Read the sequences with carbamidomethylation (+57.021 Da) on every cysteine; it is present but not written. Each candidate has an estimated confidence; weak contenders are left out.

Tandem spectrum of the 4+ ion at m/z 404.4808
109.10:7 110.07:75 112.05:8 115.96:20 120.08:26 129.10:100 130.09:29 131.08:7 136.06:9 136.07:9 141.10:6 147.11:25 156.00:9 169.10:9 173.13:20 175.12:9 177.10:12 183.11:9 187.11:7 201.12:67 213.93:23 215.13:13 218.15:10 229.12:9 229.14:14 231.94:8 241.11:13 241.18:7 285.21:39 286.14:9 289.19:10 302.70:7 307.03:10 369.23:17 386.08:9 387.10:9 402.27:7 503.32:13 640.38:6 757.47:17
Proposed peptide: VDLGFKAMIHTLAAK (90%)
Modifications: none | Elemental formula: C74H123N19O19S | Share of listed intensity explained: 54% | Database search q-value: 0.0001 | From protein: 4-amino-5-hydroxymethyl-2-methylpyrimidine phosphate synthase (nmt-1, A7UXC1) | Protein positions: 57-71 | Order not fixed by the main ion series: V1-I9
Assigned peaks: 147.11 -> y1, 218.15 -> y2, 289.19 -> y3, 402.27 -> y4, 503.32 -> y5, 640.38 -> y6, 129.10 -> y1-H2O, 130.09 -> y1-NH3, 201.12 -> y2-NH3, 187.11 -> a2, 286.14 -> internal DLG, 110.07 -> Imm-H, 120.08 -> Imm-F

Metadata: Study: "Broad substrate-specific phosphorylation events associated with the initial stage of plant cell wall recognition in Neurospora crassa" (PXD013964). Source organism: Neurospora crassa. Recorded for this sample: strain: FGSC 2489; genotype: wild type; medium: Vogel's salts, pre-grown on 2% sucrose; treatment: D-xylose; dose: 2 mM; time: 2 minute; extract: IMAC phosphopeptide enrichment. The protease here was trypsin. Run on Q Exactive.